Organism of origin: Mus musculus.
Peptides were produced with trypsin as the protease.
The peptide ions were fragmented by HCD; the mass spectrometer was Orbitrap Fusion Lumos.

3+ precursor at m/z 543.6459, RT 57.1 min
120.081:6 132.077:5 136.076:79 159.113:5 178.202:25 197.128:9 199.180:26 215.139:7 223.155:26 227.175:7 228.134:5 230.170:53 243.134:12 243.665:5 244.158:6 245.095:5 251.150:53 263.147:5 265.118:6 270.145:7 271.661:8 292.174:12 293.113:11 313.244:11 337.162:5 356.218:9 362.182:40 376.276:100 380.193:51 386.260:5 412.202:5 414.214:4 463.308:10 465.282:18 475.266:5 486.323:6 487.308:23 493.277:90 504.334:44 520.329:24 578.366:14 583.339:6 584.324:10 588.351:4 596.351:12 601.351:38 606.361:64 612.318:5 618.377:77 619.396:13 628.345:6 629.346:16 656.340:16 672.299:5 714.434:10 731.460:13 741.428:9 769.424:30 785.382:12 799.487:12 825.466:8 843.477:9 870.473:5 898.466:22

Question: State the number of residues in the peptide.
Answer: 11 residues.

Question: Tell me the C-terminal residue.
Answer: Lysine (K)

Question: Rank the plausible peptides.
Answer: HLEIIYEINQK(+229.16) [0.99]

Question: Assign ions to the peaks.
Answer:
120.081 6 ?
132.077 5 ?
136.076 79 imm. Y
159.113 5 ?
178.202 25 ?
197.128 9 ?
199.180 26 int II-CO
215.139 7 int LE-CO
223.155 26 a2
227.175 7 int II
228.134 5 int IN
230.170 53 tag ion
243.134 12 int LE
243.665 5 ?
244.158 6 y2-NH3++
245.095 5 ?
251.150 53 b2
263.147 5 ?
265.118 6 int YE-CO
270.145 7 ?
271.661 8 ?
292.174 12 ?
293.113 11 int YE
313.244 11 ?
337.162 5 ?
356.218 9 int LEI
362.182 40 b3-H2O
376.276 100 y1
380.193 51 b3
386.260 5 ?
412.202 5 ?
414.214 4 ?
463.308 10 ?
465.282 18 a4
475.266 5 b4-H2O
486.323 6 y2-H2O
487.308 23 y2-NH3
493.277 90 b4
504.334 44 y2
520.329 24 ?
578.366 14 a5
583.339 6 ?
584.324 10 ?
588.351 4 b5-H2O
596.351 12 ?
601.351 38 y3-NH3
606.361 64 b5
612.318 5 ?
618.377 77 y3
619.396 13 ?
628.345 6 ?
629.346 16 ?
656.340 16 ?
672.299 5 ?
714.434 10 y4-NH3
731.460 13 y4
741.428 9 a6
769.424 30 b6
785.382 12 ?
799.487 12 ?
825.466 8 ?
843.477 9 y5-NH3
870.473 5 a7
898.466 22 b7

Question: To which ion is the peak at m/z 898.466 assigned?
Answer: That peak, m/z 898.466, is b7: the first 7 residues (HLEIIYE), charge 1+.

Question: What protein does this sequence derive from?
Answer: Glycogen phosphorylase, liver form (Pygl, Q9ET01), residues 400 to 410.

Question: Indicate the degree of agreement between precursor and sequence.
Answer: Referenced to the computed m/z of 543.6452, the error is +1.4 ppm.